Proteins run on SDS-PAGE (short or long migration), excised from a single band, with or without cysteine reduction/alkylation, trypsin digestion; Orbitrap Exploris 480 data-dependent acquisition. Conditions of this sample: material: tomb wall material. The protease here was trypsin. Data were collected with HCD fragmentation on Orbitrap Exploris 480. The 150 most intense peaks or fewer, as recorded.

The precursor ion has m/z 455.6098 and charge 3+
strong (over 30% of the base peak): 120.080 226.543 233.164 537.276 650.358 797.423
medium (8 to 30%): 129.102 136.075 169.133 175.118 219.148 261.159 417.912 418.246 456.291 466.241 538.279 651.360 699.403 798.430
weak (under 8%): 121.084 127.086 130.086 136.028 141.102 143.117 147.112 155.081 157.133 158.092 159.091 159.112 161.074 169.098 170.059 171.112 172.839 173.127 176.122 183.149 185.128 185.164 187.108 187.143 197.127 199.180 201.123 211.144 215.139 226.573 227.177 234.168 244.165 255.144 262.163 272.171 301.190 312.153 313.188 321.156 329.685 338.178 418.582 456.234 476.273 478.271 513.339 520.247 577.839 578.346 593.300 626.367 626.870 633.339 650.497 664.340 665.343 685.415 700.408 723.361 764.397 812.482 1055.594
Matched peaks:
y1 +K	147.11
y2 +P	244.17
y3 +G	301.19
y5 +VI	513.34
y7 +GE	699.40
y8 +I	812.48
y10 +DK	1055.59
y11²⁺ +V	577.84
y12²⁺ +P	626.37
y12³⁺	417.91
b2 +IP	211.14
b9²⁺	476.27
y1-H2O	129.10
y1-NH3	130.09
a2	183.15
y12³⁺+i	418.25
y12³⁺+2i	418.58
y11²⁺+i	578.35
y12²⁺+i	626.87
y7+i	700.41
Sequence: IPVDKIGEVIGPK
Confidence in the match: 90%
Mods: none
Calculated monoisotopic mass: 1363.8075 Da
Mass error: +0.1 ppm
Bonds covered: 10 of 12
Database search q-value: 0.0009
Neutral mass: 1363.808 Da